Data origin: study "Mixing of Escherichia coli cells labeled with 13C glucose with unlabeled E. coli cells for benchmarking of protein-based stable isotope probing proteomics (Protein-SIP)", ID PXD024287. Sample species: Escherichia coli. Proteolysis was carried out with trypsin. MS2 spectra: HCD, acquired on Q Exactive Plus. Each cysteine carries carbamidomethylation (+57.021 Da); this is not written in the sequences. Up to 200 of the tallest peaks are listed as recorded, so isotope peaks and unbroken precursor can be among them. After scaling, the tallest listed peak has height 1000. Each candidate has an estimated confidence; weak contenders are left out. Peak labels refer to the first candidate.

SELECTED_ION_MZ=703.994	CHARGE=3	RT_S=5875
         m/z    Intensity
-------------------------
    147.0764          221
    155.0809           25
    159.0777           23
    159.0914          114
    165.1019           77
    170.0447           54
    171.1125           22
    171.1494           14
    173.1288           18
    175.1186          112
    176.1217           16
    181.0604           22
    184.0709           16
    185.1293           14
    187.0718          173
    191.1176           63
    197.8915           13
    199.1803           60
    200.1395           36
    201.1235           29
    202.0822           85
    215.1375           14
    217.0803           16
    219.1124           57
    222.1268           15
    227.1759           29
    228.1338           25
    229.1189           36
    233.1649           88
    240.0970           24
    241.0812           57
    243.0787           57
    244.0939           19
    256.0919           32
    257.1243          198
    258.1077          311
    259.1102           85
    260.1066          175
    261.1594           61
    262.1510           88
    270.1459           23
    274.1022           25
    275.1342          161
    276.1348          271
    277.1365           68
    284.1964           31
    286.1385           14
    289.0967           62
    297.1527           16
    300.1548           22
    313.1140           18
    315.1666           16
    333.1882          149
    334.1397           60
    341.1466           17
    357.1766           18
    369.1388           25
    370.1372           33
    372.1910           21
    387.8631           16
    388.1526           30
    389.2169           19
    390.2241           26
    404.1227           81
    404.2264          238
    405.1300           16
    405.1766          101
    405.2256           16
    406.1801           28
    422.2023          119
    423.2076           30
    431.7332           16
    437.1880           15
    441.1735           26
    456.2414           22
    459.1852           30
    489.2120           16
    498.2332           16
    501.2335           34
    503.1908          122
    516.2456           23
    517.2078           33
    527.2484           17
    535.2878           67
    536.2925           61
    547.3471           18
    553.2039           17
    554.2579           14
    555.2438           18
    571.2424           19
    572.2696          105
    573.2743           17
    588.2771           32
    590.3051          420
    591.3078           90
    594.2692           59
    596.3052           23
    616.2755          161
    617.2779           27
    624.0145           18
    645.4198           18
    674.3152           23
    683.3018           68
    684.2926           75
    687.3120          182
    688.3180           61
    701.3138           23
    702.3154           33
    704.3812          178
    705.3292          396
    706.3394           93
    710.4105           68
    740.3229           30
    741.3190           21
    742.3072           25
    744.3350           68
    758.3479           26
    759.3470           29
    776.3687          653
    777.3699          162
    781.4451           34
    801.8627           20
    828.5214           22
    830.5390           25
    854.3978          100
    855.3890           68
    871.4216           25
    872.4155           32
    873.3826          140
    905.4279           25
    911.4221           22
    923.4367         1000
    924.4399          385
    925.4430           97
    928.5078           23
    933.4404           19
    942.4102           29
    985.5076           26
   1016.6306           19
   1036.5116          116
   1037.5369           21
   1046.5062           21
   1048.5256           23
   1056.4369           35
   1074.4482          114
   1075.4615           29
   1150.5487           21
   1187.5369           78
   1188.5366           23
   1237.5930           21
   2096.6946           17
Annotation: y1 175.12, y2 262.15, y3 333.19, y4 404.23, y5 590.31, y7 776.37, y8 923.44, y9 1036.51, y11 1237.59, b2 260.11, b4 503.19, b5 616.28, b6 687.31, b7 744.34, b8 873.38, b10 1074.45, b11 1187.54, y7-NH3 759.35, y8-H2O 905.43, b10-H2O 1056.44, a5 588.28, internal AS 159.08, internal SN-H2O 184.07, internal IA 185.13, internal GE 187.07, internal FA-CO 191.12, internal NI-CO 200.14, internal DI-CO 201.12, internal SN 202.08, internal ES 217.08, internal FA 219.11, internal NI 228.13, internal DI 229.12, internal IF-CO 233.16, internal AGE-H2O 240.10, internal QD 244.09, internal GES-H2O 256.09, internal AGE 258.11, internal IF 261.16, internal GES 274.10, internal CQ 289.10, internal DIA 300.15, internal SNI 315.17, internal FAD 334.14, internal QDI 357.18, internal CQD 404.12, internal CQDI 517.21, immonium W 159.09, y1 13C 176.12, internal AGE 13C 259.11, internal CQD 13C 405.13, y4 13C 405.23, y5 13C 591.31, b5 13C 617.28, b6 13C 688.32, y7 13C 777.37, y8 13C 924.44, y8 13C2 925.44, b11 13C 1188.54
Sequence: VCQDIAGESNIFADWAASR, high, 99%
PTMs: only the fixed ones | Explained intensity: 60% | Cleavages seen: 14 of 18 | Observed mass: 2108.960 Da | Order not fixed by the main ion series: V1-C2, Q3-D4, S9-N10, A13-D14